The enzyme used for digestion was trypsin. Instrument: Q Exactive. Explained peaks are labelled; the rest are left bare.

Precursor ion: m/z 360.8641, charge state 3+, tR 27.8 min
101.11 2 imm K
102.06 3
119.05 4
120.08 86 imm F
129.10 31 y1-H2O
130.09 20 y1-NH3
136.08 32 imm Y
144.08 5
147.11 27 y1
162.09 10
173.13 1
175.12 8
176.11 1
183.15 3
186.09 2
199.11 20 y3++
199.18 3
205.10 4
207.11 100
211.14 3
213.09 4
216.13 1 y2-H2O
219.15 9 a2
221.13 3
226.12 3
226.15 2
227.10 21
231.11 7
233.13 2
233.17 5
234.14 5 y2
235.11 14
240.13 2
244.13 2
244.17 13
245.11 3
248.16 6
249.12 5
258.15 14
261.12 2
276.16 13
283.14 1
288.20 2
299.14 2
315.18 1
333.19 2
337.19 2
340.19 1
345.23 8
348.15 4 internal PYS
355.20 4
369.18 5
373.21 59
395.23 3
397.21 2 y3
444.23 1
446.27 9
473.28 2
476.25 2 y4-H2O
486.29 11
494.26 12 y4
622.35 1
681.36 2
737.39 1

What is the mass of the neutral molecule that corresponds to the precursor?
The expression (m/z − 1.00728) × 3 evaluates to 1079.570 Da.

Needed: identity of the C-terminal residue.
That is lysine (K).

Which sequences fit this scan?
#1 VFPDKPYSK | 99%

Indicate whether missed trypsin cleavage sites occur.
No, none.

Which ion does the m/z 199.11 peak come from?
The peak at m/z 199.11 belongs to y3++, i.e. the last 3 residues (YSK), charge 2+.

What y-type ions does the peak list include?
y1, y2, y3 and y4.